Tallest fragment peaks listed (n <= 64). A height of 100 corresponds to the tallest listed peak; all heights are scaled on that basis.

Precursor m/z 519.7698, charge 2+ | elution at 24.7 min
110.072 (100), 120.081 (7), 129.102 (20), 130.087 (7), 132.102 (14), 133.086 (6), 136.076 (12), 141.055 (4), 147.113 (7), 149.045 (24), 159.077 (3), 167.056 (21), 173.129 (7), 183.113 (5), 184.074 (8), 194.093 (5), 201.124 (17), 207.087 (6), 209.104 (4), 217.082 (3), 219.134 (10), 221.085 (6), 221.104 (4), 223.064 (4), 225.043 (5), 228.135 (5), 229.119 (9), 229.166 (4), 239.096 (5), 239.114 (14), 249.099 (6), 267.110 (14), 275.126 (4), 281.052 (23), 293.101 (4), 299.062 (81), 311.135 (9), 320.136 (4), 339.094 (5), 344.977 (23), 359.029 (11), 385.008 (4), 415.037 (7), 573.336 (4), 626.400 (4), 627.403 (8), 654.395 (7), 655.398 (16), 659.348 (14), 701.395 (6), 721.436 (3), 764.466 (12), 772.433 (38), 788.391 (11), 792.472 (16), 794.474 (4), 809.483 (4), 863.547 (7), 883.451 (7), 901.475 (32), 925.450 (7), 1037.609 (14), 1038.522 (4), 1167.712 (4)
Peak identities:
110.072 H immonium
132.102 y1
239.114 a2
249.099 b2-H2O
267.110 b2
320.136 b3-H2O
573.336 y5
701.395 y6
772.433 y7
901.475 y8
Interpretation: HEAQVGERL (strong, 95%)
Modified residues: none | Error: -0.3 ppm | Cleavages seen: 5 of 8 | Source protein: Amphoterin-induced protein 2 (AMIGO2, Q86SJ2) | Location: 298-306 | Species: Homo sapiens | Observed mass: 1037.525 Da

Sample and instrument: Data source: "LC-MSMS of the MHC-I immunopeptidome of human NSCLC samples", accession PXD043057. Organism(s): Homo sapiens. Conditions of this sample: material: lung tumor tissue; clinical group: non-small cell lung carcinoma; extract: MHC class I immunoprecipitation (W6/32), eluted peptides. Keep in mind that nobody digested this sample with a protease before measuring it. Source instrument: orbitrap.